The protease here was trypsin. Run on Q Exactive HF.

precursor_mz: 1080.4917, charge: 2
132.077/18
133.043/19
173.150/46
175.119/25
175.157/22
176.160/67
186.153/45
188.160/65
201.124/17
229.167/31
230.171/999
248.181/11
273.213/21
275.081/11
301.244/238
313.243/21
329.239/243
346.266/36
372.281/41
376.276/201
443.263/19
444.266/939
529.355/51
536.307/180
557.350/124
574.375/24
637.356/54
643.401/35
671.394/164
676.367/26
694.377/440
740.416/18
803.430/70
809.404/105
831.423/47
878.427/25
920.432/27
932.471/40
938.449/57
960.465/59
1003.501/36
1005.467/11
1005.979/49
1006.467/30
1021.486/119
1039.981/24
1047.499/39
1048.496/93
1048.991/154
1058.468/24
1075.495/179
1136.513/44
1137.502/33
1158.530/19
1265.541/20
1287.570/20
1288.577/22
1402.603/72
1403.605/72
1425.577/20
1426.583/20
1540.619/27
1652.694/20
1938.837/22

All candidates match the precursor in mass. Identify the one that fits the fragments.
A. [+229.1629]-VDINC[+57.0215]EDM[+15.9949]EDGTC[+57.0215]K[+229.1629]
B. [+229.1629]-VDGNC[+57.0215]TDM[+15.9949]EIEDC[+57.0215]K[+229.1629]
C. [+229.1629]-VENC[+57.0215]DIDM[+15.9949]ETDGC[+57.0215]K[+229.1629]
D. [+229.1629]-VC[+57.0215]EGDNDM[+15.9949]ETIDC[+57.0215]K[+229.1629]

[+229.1629]-VDINC[+57.0215]EDM[+15.9949]EDGTC[+57.0215]K[+229.1629] (A). Matched b and y fragment ions: 13 for A, 4 for B, 7 for C and 3 for D.

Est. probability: 99%
Peak annotations: {"imm C(cam)": 133.043, "whole tag": 230.171, "internal-NC[+57.0215]": 275.081, "a1": 301.244, "b1": 329.239, "y1": 376.276, "b2": 444.266, "a3": 529.355, "y2": 536.307, "b3": 557.350, "y3": 637.356, "a4": 643.401, "b4": 671.394, "y4-H2O": 676.367, "y4": 694.377, "a5": 803.430, "y5": 809.404, "b5": 831.423, "y6-H2O": 920.432, "a6": 932.471, "y6": 938.449, "b6": 960.465, "y7-CH4SO": 1021.486, "a7": 1047.499, "precursor-CH4SO++": 1048.496, "precursor-CH4SO++ isotope": 1048.991, "b7-NH3": 1058.468, "b7": 1075.495, "y8-CH4SO": 1136.513, "b8-CH4SO": 1158.530, "b9-CH4SO": 1287.570, "b9-CH4SO isotope": 1288.577, "b10-CH4SO": 1402.603, "b10-CH4SO isotope": 1403.605, "y10-CH4SO": 1425.577, "y10-CH4SO isotope": 1426.583}